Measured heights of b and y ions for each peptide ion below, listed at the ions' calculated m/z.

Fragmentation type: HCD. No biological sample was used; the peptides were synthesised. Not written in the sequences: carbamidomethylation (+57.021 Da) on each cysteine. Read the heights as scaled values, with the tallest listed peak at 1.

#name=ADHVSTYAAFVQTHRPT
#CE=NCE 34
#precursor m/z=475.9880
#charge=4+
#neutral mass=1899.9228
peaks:
120.066:0.46 <y1>
187.071:0.02 <b2>
212.103:0.03 <b4 2+>
217.118:0.45 <y2>
255.643:0.04 <y4 2+>
324.130:1.00 <b3>
329.179:0.08 <y8 3+>
370.196:0.21 <y6 2+>
373.219:0.33 <y3>
419.730:0.64 <y7 2+>
423.199:0.64 <b4>
493.264:0.71 <y8 2+>
528.783:0.62 <y9 2+>
564.301:0.48 <y10 2+>
611.326:0.93 <y5>
645.833:0.05 <y11 2+>
739.385:0.98 <y6>
774.342:0.14 <b7>
838.453:0.43 <y7>
845.379:0.08 <b8>
916.416:0.02 <b9>
985.521:0.10 <y8>
1056.558:0.02 <y9>

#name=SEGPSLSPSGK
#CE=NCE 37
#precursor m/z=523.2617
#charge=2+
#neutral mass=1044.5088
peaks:
147.113:0.05 <y1>
204.134:0.15 <y2>
217.082:0.44 <b2>
274.103:0.10 <b3>
291.166:0.13 <y3>
386.714:0.32 <y8 2+>
388.219:1.00 <y4>
415.224:0.02 <y9 2+>
475.251:0.66 <y5>
588.335:0.23 <y6>
675.367:0.54 <y7>
772.420:0.19 <y8>
829.441:0.43 <y9>

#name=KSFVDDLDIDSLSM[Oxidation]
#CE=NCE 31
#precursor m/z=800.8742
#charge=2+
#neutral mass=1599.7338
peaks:
166.053:0.51 <y1>
253.085:1.00 <y2>
366.169:0.08 <y3>
453.201:0.03 <y4>
462.271:0.06 <b4>
574.777:0.03 <b10 2+>
577.298:0.05 <b5>
618.293:0.04 <b11 2+>
692.325:0.06 <b6>
805.409:0.09 <b7>
920.436:0.20 <b8>
1033.520:0.12 <b9>
1148.547:0.11 <b10>
1235.579:0.12 <b11>
1348.663:0.18 <b12>
1435.695:0.06 <b13>

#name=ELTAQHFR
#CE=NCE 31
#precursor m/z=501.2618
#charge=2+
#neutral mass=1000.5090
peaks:
175.119:0.17 <y1>
243.134:0.16 <b2>
294.156:0.04 <y4 2+>
322.187:0.28 <y2>
329.675:0.13 <y5 2+>
344.182:0.04 <b3>
380.198:0.36 <y6 2+>
436.741:0.09 <y7 2+>
459.246:0.52 <y3>
587.305:0.48 <y4>
658.342:0.56 <y5>
680.336:0.01 <b6>
759.390:1.00 <y6>
827.405:0.01 <b7>
872.474:0.03 <y7>

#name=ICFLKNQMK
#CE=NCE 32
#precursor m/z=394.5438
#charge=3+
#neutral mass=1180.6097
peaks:
147.113:1.00 <y1>
274.122:0.25 <b2>
278.153:0.36 <y2>
324.679:0.06 <y5 2+>
381.221:0.18 <y6 2+>
406.212:0.15 <y3>
421.190:0.33 <b3>
454.755:0.26 <y7 2+>
520.255:0.71 <y4>
534.274:0.01 <b4>
534.770:0.48 <y8 2+>
648.350:0.88 <y5>
761.434:0.67 <y6>
908.502:0.10 <y7>